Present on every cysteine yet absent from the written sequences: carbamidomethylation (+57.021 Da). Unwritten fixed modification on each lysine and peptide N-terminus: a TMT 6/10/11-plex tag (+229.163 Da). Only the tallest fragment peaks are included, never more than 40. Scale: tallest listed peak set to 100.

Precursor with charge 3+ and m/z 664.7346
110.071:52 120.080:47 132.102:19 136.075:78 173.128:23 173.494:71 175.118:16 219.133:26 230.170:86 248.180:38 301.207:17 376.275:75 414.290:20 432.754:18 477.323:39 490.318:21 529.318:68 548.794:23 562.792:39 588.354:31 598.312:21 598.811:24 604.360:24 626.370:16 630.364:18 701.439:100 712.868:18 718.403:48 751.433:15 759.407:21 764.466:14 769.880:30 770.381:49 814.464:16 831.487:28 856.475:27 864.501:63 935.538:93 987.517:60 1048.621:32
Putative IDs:
1. GLTSLYALILNNNK - 99%
Modifications: only the fixed ones
Theoretical neutral mass: 1991.1821 Da
Matched intensity: 46%
Cleavages seen: 10 of 13
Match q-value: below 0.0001
Precursor neutral mass: 1991.182 Da
Peak labels: 136.075 (imm(Y)), 230.170 (intact tag), 376.275 (y1), 490.318 (y2), 588.354 (b4), 604.360 (y3), 701.439 (b5), 718.403 (y4), 814.464 (y5-NH3), 831.487 (y5), 864.501 (b6), 935.538 (b7), 1048.621 (b8)

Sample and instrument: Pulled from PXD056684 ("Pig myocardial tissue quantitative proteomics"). Taxon: Sus scrofa domesticus. Conditions of this sample: strain: Large White; material: myocardial tissue. Protease for the digest: trypsin. Which instrument and fragmentation? Orbitrap Fusion and HCD.